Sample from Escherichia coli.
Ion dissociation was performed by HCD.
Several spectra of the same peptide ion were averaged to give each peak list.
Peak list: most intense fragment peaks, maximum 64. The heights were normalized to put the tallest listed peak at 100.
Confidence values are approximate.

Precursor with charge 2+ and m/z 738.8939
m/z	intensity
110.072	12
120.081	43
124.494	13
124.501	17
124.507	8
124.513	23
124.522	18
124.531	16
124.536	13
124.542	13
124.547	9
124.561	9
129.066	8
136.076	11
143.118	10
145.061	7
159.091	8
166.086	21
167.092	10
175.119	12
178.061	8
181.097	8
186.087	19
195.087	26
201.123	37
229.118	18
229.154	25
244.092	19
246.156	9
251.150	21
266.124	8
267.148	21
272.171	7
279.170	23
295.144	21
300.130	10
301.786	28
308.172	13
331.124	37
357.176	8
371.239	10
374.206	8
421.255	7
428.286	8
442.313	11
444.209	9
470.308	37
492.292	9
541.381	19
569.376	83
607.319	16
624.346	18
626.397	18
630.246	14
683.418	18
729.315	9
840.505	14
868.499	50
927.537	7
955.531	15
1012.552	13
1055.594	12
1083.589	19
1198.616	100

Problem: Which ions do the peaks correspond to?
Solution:
y1 +F: 166.086
y2 +L: 279.170
b3 +RIT: 371.239
b4 +V: 470.308
b5 +V: 569.376
b6 +G: 626.397
b7 +G: 683.418
b9 +GQ: 868.499
b10 +S: 955.531
b11 +G: 1012.552
b12 +A: 1083.589
b13 +D: 1198.616
a4: 442.313
a5: 541.381
a9: 840.505
a10: 927.537
a12: 1055.594
GAD internal: 244.092
GGGQ internal: 300.130
SGAD internal: 331.124
GADL internal: 357.176
Imm-F: 120.081

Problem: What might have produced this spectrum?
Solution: RITVVGGGQSGADLF - confident

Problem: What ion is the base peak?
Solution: m/z 1198.616 represents b13, namely the first 13 residues (RITVVGGGQSGAD), charge 1+.

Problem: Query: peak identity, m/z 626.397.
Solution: m/z 626.397 is assigned as b6, that is, the first 6 residues (RITVVG), charge 1+.

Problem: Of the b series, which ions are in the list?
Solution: b3, b4, b5, b6, b7, b9, b10, b11, b12 and b13.